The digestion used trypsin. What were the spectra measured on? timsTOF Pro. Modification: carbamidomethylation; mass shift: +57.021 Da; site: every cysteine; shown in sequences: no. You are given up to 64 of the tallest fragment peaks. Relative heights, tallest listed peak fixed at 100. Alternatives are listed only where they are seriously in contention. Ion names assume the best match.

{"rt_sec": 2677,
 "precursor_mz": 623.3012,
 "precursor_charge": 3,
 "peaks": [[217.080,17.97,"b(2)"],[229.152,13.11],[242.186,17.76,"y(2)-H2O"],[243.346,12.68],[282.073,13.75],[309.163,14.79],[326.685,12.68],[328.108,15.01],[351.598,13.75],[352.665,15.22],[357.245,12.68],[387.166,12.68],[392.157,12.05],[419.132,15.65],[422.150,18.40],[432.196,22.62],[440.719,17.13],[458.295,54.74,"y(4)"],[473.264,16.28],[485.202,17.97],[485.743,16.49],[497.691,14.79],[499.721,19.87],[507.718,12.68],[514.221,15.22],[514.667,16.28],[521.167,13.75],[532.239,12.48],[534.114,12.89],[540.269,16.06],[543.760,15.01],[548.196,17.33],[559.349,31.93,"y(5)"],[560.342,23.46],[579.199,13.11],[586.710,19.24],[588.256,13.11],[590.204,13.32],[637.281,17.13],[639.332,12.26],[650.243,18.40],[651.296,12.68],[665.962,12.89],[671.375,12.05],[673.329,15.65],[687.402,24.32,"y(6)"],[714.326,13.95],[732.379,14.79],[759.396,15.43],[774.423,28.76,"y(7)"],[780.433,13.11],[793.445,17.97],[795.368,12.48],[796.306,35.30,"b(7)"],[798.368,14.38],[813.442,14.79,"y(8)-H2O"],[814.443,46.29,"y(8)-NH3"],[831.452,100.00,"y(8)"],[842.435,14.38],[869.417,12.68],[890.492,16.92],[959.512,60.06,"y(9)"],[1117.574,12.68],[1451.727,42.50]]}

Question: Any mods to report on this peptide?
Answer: No, there is none to report.

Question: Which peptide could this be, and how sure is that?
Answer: TDASYEEIQGSQTPTLK - 99%